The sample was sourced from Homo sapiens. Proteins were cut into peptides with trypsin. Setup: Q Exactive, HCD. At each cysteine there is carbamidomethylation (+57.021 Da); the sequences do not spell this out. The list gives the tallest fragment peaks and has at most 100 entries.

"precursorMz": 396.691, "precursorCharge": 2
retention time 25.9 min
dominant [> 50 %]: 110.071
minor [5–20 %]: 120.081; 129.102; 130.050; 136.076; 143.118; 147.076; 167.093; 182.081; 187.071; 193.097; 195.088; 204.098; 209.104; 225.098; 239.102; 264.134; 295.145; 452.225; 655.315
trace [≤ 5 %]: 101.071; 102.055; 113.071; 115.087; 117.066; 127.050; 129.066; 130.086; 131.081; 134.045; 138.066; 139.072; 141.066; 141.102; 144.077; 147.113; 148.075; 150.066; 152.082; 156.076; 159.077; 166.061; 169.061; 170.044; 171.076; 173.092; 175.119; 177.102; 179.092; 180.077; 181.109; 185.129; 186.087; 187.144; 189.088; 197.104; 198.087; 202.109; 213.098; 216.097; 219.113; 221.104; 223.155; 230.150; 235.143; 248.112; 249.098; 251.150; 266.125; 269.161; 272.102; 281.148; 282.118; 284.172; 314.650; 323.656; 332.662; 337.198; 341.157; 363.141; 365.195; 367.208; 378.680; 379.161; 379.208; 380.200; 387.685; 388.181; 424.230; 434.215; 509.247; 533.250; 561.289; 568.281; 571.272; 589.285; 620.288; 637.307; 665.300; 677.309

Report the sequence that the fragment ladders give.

Precursor neutral mass is 791.367 Da (m/z 396.691, charge state 2+).

Reading from the C-terminal end, the y series starts at water plus a proton (19.018):
y1 147.076: +128.058 = Q
y2 204.098: +57.022 = G
y3 341.157: +137.059 = H
y 568.281: +227.124 = a gap that could be A + R, or L/I + N, or Q + V
y 655.315: +87.034 = S
Going from the last y ion to the whole peptide (MH+): 137.06 = H

b ions read from the N-terminal end; the starting point is a proton (1.007):
b2 225.098: +224.091 = a gap that could be H + S
b3 282.118: +57.020 = G
b5 452.225: +170.107 = a gap that could be A + V, or G + L/I
b6 589.285: +137.060 = H
From the final b ion to the whole peptide (MH+ minus water): 185.08 = a gap that could be A + N, or G + Q

Sequence with mass gaps: HSG[gap 170.107]HGQ.

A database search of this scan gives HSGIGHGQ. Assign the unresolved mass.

170.107 = IG (calculated 170.106)
The peptide's calculated mass is 791.367 Da.

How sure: very high
Fragment matches: {"immonium Q": 101.071, "immonium H": 110.071, "y1-H2O": 129.066, "y1-NH3": 130.050, "y1": 147.076, "internal-GH-CO": 167.093, "y2-H2O": 186.087, "y2-NH3": 187.071, "internal-GH": 195.088, "a2": 197.104, "y2": 204.098, "b2": 225.098, "b3": 282.118, "b6++": 295.145, "b7-H2O++": 314.650, "b7++": 323.656, "y3": 341.157, "internal-GIGH": 365.195, "precursor-H2O++": 387.685, "precursor-NH3++": 388.181, "a5": 424.230, "b5-H2O": 434.215, "b5": 452.225, "a6": 561.289, "y6": 568.281, "b6-H2O": 571.272, "b6": 589.285, "y7-H2O": 637.307, "y7": 655.315}